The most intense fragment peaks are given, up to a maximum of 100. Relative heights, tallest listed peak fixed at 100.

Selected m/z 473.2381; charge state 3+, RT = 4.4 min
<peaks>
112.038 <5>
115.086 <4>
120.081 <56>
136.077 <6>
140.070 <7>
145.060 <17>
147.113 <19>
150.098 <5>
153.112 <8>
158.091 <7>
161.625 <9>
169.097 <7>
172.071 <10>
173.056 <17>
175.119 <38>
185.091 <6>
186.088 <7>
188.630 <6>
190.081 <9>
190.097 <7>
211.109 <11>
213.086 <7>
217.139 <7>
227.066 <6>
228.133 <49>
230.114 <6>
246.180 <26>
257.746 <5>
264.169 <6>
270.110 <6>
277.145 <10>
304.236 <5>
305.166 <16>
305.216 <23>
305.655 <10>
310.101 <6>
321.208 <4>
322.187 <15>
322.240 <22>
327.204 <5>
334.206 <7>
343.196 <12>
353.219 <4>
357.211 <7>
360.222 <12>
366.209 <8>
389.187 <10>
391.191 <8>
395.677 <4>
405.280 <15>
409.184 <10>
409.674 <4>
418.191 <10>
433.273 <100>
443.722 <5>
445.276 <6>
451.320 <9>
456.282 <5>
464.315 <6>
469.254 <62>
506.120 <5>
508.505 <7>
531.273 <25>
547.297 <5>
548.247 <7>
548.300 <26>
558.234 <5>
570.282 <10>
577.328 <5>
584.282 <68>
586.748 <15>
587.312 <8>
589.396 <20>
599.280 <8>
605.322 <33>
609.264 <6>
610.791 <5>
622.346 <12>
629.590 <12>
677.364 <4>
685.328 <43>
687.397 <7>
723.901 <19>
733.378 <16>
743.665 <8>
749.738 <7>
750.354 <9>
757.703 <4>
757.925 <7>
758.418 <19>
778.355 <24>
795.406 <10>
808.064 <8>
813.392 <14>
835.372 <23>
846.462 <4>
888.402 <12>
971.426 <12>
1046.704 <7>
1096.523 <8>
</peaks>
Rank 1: (+304.21)-QN(+0.98)GQTDFFR
ID confidence: 99%
Also possible: none in contention
Mods: a TMTpro tag on the N-terminus and deamidation on N2
Formula: C56[13C]7H93N15[15N]2O20
Monoisotopic mass: 1416.6958 Da
Bond coverage: 8 of 8
Taxon: Homo sapiens
Residues whose order the peaks leave open: none
Annotated peaks:
120.08  F immonium
145.06  internal-N(+0.98)G-CO
158.09  y1-NH3
173.06  internal-N(+0.98)G
175.12  y1
186.09  internal-GQ
230.11  internal-QT
305.22  intact tag
322.19  y2
405.28  a1
433.27  b1
469.25  y3
531.27  b2-NH3
548.30  b2
577.33  a3
584.28  y4
587.31  b3-H2O
605.32  b3
685.33  y5
733.38  b4
813.39  y6
1096.52  b7

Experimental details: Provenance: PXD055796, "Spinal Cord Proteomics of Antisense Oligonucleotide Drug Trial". Species of origin: Homo sapiens. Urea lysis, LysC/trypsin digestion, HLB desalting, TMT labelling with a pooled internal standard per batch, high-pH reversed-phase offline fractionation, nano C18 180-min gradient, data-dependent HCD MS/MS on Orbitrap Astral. The sample: run type: fraction series; material: spinal cord tissue; extract: high-pH reversed-phase peptide fraction; fraction: 55. Protein digestion was performed with trypsin. Spectra from Orbitrap Astral, fragmentation method HCD.